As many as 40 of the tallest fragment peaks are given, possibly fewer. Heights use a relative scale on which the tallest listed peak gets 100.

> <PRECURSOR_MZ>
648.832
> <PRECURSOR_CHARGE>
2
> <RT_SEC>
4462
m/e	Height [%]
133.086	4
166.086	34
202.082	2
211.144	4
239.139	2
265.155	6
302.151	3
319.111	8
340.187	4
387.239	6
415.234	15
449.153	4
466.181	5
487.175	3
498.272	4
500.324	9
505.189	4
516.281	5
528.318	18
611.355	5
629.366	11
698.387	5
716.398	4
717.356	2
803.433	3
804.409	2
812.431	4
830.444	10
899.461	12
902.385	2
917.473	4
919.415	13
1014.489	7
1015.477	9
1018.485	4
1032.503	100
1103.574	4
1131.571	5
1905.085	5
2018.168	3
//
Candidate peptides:
- IPFGITSNSDVF [very likely, 95%]
Modifications: none; Formula: C60H89N13O19; Calculated monoisotopic mass: 1295.6398 Da; Intensity explained: 79%; Taxon: Homo sapiens; Observed mass: 1295.649 Da; Order not fixed by the main ion series: I1-P2, F3-G4
Assignments: {"y1": 166.09, "y2": 265.16, "b2": 211.14, "b4": 415.23, "b5": 528.32, "b6": 629.37, "b7": 716.40, "b8": 830.44, "b9": 917.47, "b10": 1032.50, "b11": 1131.57, "b6-H2O": 611.36, "b7-H2O": 698.39, "b8-H2O": 812.43, "b9-H2O": 899.46, "b10-H2O": 1014.49, "b10-NH3": 1015.48, "a4": 387.24, "a5": 500.32, "a11": 1103.57, "internal SN": 202.08, "internal PFG": 302.15, "internal PFGIT": 516.28}

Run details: The biological source of the sample is Homo sapiens. Conditions of this sample: strain: C1R.B*35:01; material: B-lymphoblastoid cells; genotype: transfected with HLA-B*35:01; treatment: uninfected; extract: HLA class I peptides immunopurified with W6/32 antibody; fraction: pool 2. Protease: none. The instrument in this experiment was Q Exactive.